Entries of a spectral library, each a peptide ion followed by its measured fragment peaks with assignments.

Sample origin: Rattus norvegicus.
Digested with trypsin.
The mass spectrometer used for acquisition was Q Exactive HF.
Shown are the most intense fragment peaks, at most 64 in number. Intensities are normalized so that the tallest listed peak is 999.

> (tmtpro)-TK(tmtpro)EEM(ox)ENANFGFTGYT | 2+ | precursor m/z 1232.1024
120.081|92 = imm(F)
136.076|215 = imm(Y)
138.055|169
204.087|117
230.170|108
233.180|76
283.129|80 = y2+
305.214|82 = whole tag
322.140|144 = y3-H2O+
406.262|90 = b1+
838.564|105 = b2+
967.606|195 = b3+
1068.654|120 = a4+
1096.650|339 = b4+
1179.687|129 = b5-CH4SO+
1243.684|103 = b5+
1308.731|170 = b6-CH4SO+
1372.728|175 = b6+
1422.771|464 = b7-CH4SO+
1447.717|69
1451.729|65
1465.816|112
1486.769|463 = b7+
1493.810|419 = b8-CH4SO+
1514.727|127
1530.814|156
1557.806|490 = b8+
1563.836|67
1579.854|124
1590.830|150
1607.851|968 = b9-CH4SO+
1644.854|138
1654.831|155 = b9-NH3+
1672.850|999
1710.909|84
1726.922|254
1754.919|395 = b10-CH4SO+
1773.906|106
1791.924|263
1794.916|196
1812.942|707
1819.918|493
1858.916|242 = b11-NH3+
1876.940|631
1913.991|140
1932.018|292
1941.988|101
1960.012|283
1978.990|127
1996.015|317
2006.985|112
2016.047|81
2024.010|275
2043.047|140
2061.060|130
2081.045|78
2100.063|166
2107.042|152 = b13-NH3+
2118.080|116
2164.061|111 = b14-NH3+
2182.082|76
2357.177|181
2382.163|227
2400.189|365
Match confidence: high

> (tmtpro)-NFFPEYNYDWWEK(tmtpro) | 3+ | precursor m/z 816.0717
120.081|134 = imm(F)
136.076|323 = imm(Y)
159.092|593 = imm(W)
170.060|39
199.108|42 = internal PE-CO
214.097|27
227.103|133 = internal PE
230.170|38
233.092|18
233.180|26
250.119|41 = internal YN-CO
261.087|21
274.119|28 = internal DW-CO
278.114|96 = internal YN
279.098|18 = internal YD
299.103|13
302.114|23 = internal DW
305.214|44 = whole tag
345.171|22 = internal WW-CO
348.257|20
362.171|15
373.167|20 = internal WW
388.288|20
390.166|51 = internal PEY
393.140|34 = internal NYD
396.156|19
419.257|137 = b1+
450.317|13
451.320|405 = y1+
459.187|15
504.209|88 = internal PEYN
538.331|87 = a2+
539.178|14
556.204|31 = internal YNYD
562.352|92 = y2-H2O+
566.326|392 = b2+
579.359|19
580.362|601 = y2+
667.272|36 = internal PEYNY
685.399|213 = a3+
696.367|22 = b3-NH3+
712.392|25
713.394|999 = b3+
749.414|47 = y3-NH3+
765.274|51
766.442|490 = y3+
782.299|104 = internal PEYNYD
806.437|19
810.448|35 = b4+
911.494|55 = a5+
939.489|446 = b5+
952.521|122 = y4+
1067.548|109 = y5+
1074.558|52 = a6+
1102.553|131 = b6+
1188.602|15 = a7+
1216.596|122 = b7+
1230.612|24 = y6+
1344.655|13 = y7+
1379.658|70 = b8+
1477.660|53 = b9-NH3+
1494.686|202 = b9+
1680.764|44 = b10+
1737.787|28
Match confidence: high

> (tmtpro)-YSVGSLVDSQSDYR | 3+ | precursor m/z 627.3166
110.071|69
136.076|95 = imm(Y)
159.092|53
173.128|47
175.119|130 = y1+
185.165|53
212.139|36
215.102|42 = internal VD
216.098|41 = internal SQ
230.170|77
233.180|47
240.134|44
305.214|114 = whole tag
321.155|50 = y2-NH3+
323.225|122
338.182|742 = y2+
388.290|42
404.282|108
418.298|41
433.257|53
440.283|54 = a1+
451.320|220
453.209|46 = y3+
468.277|184 = b1+
522.356|36
537.299|168 = b2-H2O+
538.352|93
540.241|158 = y4+
555.309|500 = b2+
567.346|93
636.367|133 = b3-H2O+
651.273|39 = y5-NH3+
653.378|44
654.378|278 = b3+
668.299|125 = y5+
695.405|143
711.399|480 = b4+
750.431|165
755.331|578 = y6+
770.436|180 = a5+
779.416|40
780.420|735 = b5-H2O+
797.430|56
798.431|813 = b5+
852.347|90 = y7-H2O+
853.333|74 = y7-NH3+
870.358|999 = y7+
874.493|43
883.521|73 = a6+
893.505|121 = b6-H2O+
911.515|270 = b6+
951.415|78 = y8-H2O+
969.426|515 = y8+
1082.511|55 = y9+
1092.712|62
1095.723|85
1226.561|35 = y11+
1252.848|158
1557.834|51
1564.853|78
1717.975|109
1721.994|91
1746.977|46
1810.070|41
Match confidence: high